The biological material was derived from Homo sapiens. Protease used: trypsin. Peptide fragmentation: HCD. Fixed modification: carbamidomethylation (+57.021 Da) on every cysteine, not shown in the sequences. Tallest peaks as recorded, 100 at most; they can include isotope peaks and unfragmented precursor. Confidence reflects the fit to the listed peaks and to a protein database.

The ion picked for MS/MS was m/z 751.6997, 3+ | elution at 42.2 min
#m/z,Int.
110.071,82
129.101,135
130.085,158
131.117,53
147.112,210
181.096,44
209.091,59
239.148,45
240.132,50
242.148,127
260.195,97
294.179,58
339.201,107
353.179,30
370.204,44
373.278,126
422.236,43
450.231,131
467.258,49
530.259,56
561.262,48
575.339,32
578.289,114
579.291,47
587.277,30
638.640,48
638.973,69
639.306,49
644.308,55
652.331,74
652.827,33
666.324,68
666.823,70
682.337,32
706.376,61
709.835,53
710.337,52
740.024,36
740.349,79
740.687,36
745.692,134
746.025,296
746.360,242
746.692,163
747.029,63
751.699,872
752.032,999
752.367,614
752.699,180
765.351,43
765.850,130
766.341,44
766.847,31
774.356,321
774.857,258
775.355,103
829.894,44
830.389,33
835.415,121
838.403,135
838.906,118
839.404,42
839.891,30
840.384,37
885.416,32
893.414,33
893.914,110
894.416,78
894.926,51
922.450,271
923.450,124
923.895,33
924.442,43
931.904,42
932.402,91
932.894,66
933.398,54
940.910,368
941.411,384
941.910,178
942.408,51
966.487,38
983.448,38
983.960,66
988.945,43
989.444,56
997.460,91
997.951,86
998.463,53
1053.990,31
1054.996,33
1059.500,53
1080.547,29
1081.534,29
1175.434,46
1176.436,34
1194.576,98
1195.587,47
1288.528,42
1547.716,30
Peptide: [Gln->pyro-Glu]-QPLQQKPYNNHSEMSDLLK (very high, 99%)
Modified residues: cyclisation to pyroglutamate on the N-terminus; Formula: C98H153N27O32S; Calculated mass: 2252.0896 Da; Precursor mass error: -5.5 ppm; Share of listed intensity explained: 87%; Backbone bonds with an ion: 14 of 18; From protein: m7GpppN-mRNA hydrolase (DCP2, Q8IU60); Precursor neutral mass: 2252.077 Da; Residues whose order the peaks leave open: Q1-P2, L3-Q4, P7-Y8, S15-D16
Peak annotations:
147.112 → y1
260.195 → y2
373.278 → y3
575.339 → y5
835.415 → y7
922.450 → y8
1059.500 → y9
530.259 → y9^2
587.277 → y10^2
644.308 → y11^2
838.403 → y14^2
682.337 → y17^3
209.091 → b2
450.231 → b4
578.289 → b5
706.376 → b6
966.487 → b8
1080.547 → b9
1194.576 → b10
666.324 → b11^2
709.835 → b12^2
1547.716 → b13
774.356 → b13^2
839.891 → b14^2
940.910 → b16^2
997.460 → b17^2
1053.990 → b18^2
129.101 → y1-H2O
130.085 → y1-NH3
829.894 → y14-NH3^2
893.414 → y15-H2O^2
893.914 → y15-NH3^2
561.262 → b5-NH3
765.351 → b13-H2O^2
765.850 → b13-NH3^2
931.904 → b16-H2O^2
932.402 → b16-NH3^2
988.945 → b17-NH3^2
181.096 → a2
294.179 → a3
422.236 → a4
745.692 → precursor-H2O^3
746.025 → precursor-NH3^3
751.699 → precursor^3
242.148 → int. LQ
339.201 → int. PLQ
370.204 → int. LQQ
467.258 → int. PLQQ
110.071 → imm H
579.291 → b5 13C
666.823 → b11^2 13C
710.337 → b12^2 13C
746.360 → precursor-NH3^3 13C
746.692 → precursor-NH3^3 13C2
747.029 → precursor-NH3^3 13C3
752.032 → precursor^3 13C
752.367 → precursor^3 13C2
752.699 → precursor^3 13C3
774.857 → b13^2 13C
775.355 → b13^2 13C2
830.389 → y14-NH3^2 13C
838.906 → y14^2 13C
839.404 → y14^2 13C2
894.416 → y15-NH3^2 13C
894.926 → y15-NH3^2 13C2
923.450 → y8 13C
941.411 → b16^2 13C
941.910 → b16^2 13C2
942.408 → b16^2 13C3
989.444 → b17-NH3^2 13C
1195.587 → b10 13C